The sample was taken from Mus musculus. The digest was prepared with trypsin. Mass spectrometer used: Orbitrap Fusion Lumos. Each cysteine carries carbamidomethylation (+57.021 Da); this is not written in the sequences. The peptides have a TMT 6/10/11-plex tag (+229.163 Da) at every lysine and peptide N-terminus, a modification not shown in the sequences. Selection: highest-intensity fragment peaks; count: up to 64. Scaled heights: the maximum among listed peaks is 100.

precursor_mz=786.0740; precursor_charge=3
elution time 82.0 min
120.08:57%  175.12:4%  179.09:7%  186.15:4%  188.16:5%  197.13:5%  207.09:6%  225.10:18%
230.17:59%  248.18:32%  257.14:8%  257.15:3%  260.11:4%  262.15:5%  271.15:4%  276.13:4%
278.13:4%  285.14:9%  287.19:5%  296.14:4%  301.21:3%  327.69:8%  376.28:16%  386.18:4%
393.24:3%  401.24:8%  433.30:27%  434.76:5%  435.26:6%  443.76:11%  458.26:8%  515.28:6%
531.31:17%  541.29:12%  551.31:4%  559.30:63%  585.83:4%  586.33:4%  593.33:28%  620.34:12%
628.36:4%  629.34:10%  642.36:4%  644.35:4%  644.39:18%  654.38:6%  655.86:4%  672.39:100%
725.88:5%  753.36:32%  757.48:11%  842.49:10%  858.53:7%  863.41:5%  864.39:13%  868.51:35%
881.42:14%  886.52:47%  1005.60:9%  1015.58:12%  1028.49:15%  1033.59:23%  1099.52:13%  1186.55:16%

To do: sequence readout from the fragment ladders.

Neutral precursor mass: 2355.200 Da, from m/z 786.0740 at charge 3+.

y ions in order from the C-terminus, measured from water plus a proton (19.018):
y1 376.28: +357.26 = K(+229.16)
y2 433.30: +57.02 = G
y3 593.33: +160.03 = C(+57.02)
y4 753.36: +160.03 = C(+57.02)
y5 881.42: +128.06 = Q
y6 1028.49: +147.07 = F
y7 1099.52: +71.03 = A
y8 1186.55: +87.03 = S
Spacing between the final y ion and MH+: 1169.66 = an unresolved gap

b series read N-terminus first; origin at a proton (1.007):
b1 287.19: +286.18 = G with the terminal +229.16
b2 401.24: +114.05 = N
b3 458.26: +57.02 = G
b4 559.30: +101.04 = T
b5 672.39: +113.09 = L/I
b7 886.52: +214.13 = a gap consistent with L/I + T
b8 1033.59: +147.07 = F

Between the cleavages of b 1033.59 and y 1186.55, by the precursor mass: 137.07 = H

Together the steps give GNGTL(214.13 Da)FHSAFQCCGK, with each open stretch written as its mass. I and L are not distinguished.

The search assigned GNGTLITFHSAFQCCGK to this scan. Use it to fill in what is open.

Gap 214.13 -> IT (214.132)
The whole peptide comes to 2355.187 Da, against 2355.200 measured.

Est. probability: 0.99
Peak annotations:
ion	m/z
imm. F	120.08
HS-H2O internal	207.09
HS internal	225.10
whole tag	230.17
FH-CO internal	257.14
FQ internal	276.13
HSA-H2O internal	278.13
FH internal	285.14
b1	287.19
HSA internal	296.14
y1	376.28
TFH internal	386.18
b2	401.24
y2	433.30
b3	458.26
a4	531.31
b4-H2O	541.29
b4	559.30
b9 2+	585.83
b9 2+ 13C	586.33
y3	593.33
b10-H2O 2+	620.34
b10 2+	629.34
a5	644.39
b5-H2O	654.38
b11-H2O 2+	655.86
b5	672.39
y4	753.36
a7	858.53
y5-NH3	864.39
b7-H2O	868.51
y5	881.42
b7	886.52
a8	1005.60
b8-H2O	1015.58
y6	1028.49
b8	1033.59
y7	1099.52
y8	1186.55